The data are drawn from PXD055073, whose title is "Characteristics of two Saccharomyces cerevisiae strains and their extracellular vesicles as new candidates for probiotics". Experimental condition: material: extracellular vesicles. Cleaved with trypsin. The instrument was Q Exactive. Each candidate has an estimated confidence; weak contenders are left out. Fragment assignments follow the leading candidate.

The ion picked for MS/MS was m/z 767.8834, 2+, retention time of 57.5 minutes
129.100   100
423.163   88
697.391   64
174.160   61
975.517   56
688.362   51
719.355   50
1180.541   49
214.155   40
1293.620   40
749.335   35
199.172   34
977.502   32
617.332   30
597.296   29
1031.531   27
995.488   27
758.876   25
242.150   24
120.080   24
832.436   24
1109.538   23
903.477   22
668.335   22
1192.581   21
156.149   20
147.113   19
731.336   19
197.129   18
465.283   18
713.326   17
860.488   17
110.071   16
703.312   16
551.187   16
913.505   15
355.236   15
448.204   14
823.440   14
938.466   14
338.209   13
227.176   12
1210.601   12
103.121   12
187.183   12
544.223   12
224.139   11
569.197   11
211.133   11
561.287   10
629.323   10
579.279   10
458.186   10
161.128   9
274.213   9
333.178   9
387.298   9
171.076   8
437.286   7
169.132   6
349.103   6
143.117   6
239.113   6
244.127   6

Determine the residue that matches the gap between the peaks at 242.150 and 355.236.
The observed gap, 113.086, agrees with the residue mass of leucine or isoleucine (L/I), 113.084.

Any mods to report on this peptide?
Yes. Modification list: methylthio (MMTS) blocking on C4.

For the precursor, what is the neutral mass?
1533.752 Da = 2 × (m/z − 1.00728).

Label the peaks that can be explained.
y(1) at 147.113 | y(3) at 333.178 | y(4) at 448.204 | y(5) at 561.287 | y(7) at 719.355 | y(8) at 832.436 | y(9) at 903.477 | y(11) at 1031.531 | y(12) at 1180.541 | y(13) at 1293.620 | b(2) at 242.150 | b(3) at 355.236 | y(2)-H2O at 244.127 | b(2)-H2O at 224.139 | b(3)-NH3 at 338.209 | b(5)-NH3 at 544.223 | a(2) at 214.155 | p-H2O 2+ at 758.876

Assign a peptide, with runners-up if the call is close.
QLLC(+45.99)GAAIGTIDADK (firm)

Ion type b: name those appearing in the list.
b2 and b3.

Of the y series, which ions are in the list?
y1, y3, y4, y5, y7, y8, y9, y11, y12 and y13.

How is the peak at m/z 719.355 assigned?
m/z: 719.355 | Ion: y(7) | Description: the last 7 residues (GTIDADK), charge 1+